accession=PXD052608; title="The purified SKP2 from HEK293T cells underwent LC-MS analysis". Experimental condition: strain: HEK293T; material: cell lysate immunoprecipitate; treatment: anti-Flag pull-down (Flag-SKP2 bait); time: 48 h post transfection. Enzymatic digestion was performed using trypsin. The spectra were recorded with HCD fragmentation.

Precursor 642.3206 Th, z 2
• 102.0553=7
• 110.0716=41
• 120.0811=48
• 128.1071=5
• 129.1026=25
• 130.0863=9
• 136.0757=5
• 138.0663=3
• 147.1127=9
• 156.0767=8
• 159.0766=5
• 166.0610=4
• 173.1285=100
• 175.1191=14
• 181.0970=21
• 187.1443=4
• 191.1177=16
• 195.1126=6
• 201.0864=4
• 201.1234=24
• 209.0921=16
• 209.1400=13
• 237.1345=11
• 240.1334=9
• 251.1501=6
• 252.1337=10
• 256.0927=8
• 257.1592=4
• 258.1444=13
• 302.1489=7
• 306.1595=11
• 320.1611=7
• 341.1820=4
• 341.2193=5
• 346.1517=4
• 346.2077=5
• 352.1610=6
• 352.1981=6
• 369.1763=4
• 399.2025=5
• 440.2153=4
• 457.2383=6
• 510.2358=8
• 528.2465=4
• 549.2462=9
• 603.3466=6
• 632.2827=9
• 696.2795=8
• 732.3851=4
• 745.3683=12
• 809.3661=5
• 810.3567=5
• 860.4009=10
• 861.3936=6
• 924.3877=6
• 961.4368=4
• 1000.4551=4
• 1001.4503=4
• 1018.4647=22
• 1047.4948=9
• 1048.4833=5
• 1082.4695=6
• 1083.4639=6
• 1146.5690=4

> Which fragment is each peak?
{"147.11": "y1 +K", "346.21": "y3 +AQ", "603.35": "y5 +KE", "732.39": "y6 +E", "1047.49": "y9 +DEA", "1146.57": "y10 +V", "237.13": "b2 +HV", "352.16": "b3 +D", "129.10": "y1-H2O", "130.09": "y1-NH3", "257.16": "y2-H2O", "258.14": "y2-NH3", "457.24": "y4-H2O", "209.14": "a2", "102.06": "immonium E", "110.07": "immonium H"}

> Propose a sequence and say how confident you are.
HVDEAEKEAQK [90%]

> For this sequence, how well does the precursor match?
Theoretical m/z = 642.3149, thus error = +8.8 ppm.

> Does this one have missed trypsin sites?
1 found, after K7.

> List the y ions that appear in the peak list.
y1, y3, y5, y6, y9 and y10.

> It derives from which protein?
Cyclin-A2 (CCNA2, P20248), residues 102 to 112.